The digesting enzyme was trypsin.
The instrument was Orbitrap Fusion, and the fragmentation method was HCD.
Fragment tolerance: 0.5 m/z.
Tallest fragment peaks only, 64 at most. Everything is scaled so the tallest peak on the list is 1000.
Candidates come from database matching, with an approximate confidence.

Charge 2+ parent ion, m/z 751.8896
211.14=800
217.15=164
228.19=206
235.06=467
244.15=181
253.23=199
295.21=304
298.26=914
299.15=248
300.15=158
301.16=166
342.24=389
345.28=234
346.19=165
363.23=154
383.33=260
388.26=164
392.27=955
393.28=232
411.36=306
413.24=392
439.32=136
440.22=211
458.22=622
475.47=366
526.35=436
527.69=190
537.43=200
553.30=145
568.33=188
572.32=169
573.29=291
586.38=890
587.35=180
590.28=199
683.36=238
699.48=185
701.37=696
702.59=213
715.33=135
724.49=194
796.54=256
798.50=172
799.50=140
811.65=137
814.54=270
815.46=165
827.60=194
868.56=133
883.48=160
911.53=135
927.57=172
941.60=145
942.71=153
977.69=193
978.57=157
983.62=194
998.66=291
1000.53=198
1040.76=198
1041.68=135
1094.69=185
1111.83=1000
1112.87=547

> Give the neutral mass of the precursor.
The neutral mass is 1501.765 Da, from (m/z − 1.00728) × 2.

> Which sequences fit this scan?
LAIIDPTSGDQPLY 99%

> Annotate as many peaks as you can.
295.21 y2, 392.27 y3, 298.26 b3, 411.36 b4, 526.35 b5, 724.49 b7, 868.56 b9, 983.62 b10, 383.33 a4

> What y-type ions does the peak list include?
y2 and y3.

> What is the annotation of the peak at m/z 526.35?
The ion b5 gives the peak at m/z 526.35; it corresponds to the first 5 residues (LAIID), charge 1+.

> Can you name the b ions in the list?
b3, b4, b5, b7, b9 and b10.